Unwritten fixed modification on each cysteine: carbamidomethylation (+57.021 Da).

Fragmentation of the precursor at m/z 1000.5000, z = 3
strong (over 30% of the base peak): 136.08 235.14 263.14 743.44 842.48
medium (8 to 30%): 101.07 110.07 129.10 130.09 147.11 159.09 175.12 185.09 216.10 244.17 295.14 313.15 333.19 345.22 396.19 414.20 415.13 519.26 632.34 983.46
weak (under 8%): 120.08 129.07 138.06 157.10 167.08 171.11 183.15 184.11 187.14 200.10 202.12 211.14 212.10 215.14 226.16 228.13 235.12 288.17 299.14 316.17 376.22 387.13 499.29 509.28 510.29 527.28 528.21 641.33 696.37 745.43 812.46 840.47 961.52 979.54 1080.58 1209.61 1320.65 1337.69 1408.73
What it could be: {"YVLPSQTLNSQGSSQAQETHPLLGEWK at M+1": "50%", "YVLPSQTLN[Deamidated]SQGSSQAQETHPLLGEWK": "10%", "YVLPSQ[Deamidated]TLNSQGSSQAQETHPLLGEWK": "10%", "YVLPSQTLNSQ[Deamidated]GSSQAQETHPLLGEWK": "10%"}
Ion assignments (top candidate): 101.07 imm. Q | 110.07 imm. H | 129.10 y1-H2O | 130.09 y1-NH3 | 136.08 imm. Y | 147.11 y1 | 157.10 int. PS-CO | 159.09 imm. W | 167.08 int. PS-H2O | 171.11 int. LG | 183.15 int. LP-CO | 185.09 int. PS | 187.14 int. TL-CO | 200.10 int. QA | 211.14 int. LP | 215.14 int. TL | 216.10 int. SQ | 228.13 int. LN | 235.12 int. HP | 235.14 a2 | 263.14 b2 | 295.14 int. PSQ-H2O | 313.15 int. PSQ | 316.17 y2-NH3 | 333.19 y2 | 376.22 b3 | 414.20 int. PSQT | 510.29 int. PLLGE | 519.26 y4 | 527.28 int. PSQTL | 632.34 y5 | 641.33 int. PSQTLN | 696.37 int. PLLGEW | 745.43 y6 | 842.48 y7 | 961.52 y8-H2O | 979.54 y8 | 983.46 y18-NH3++ | 1080.58 y9 | 1320.65 y11-NH3 | 1337.69 y11 | 1408.73 y12

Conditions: The sample was sourced from Homo sapiens. The digesting enzyme was trypsin. Fragmentation was carried out by HCD.